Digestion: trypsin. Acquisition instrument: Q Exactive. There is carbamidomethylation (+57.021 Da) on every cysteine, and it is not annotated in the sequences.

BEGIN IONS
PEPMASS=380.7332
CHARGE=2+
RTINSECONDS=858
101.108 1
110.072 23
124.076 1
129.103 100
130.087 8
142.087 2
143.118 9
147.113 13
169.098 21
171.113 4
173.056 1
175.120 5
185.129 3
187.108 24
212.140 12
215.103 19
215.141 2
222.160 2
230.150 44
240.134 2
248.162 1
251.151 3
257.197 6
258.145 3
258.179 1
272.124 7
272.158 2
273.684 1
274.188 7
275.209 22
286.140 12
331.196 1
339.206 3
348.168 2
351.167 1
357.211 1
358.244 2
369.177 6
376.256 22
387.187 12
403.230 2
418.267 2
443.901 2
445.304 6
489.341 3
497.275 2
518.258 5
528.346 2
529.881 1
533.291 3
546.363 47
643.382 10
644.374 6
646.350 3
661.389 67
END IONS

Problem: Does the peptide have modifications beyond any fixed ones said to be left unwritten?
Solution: The answer is no.

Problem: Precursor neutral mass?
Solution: In daltons, 759.452, from (m/z − 1.00728) × 2.

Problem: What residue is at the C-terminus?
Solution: Lysine, written K.

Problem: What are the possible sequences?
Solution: VDGLTKK [99%]

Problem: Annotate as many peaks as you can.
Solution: 147.11 = y1 | 275.21 = y2 | 376.26 = y3 | 489.34 = y4 | 546.36 = y5 | 273.68 = y5^2+ | 661.39 = y6 | 331.20 = y6^2+ | 215.10 = b2 | 272.12 = b3 | 129.10 = y1-H2O | 130.09 = y1-NH3 | 257.20 = y2-H2O | 258.18 = y2-NH3 | 358.24 = y3-H2O | 528.35 = y5-H2O | 643.38 = y6-H2O | 187.11 = a2 | 143.12 = internal-GL-CO | 171.11 = internal-GL | 173.06 = internal-DG | 212.14 = internal-TK-H2O | 215.14 = internal-LT | 230.15 = internal-TK | 272.16 = internal-GLT | 286.14 = internal-DGL | 387.19 = internal-DGLT | 101.11 = K immonium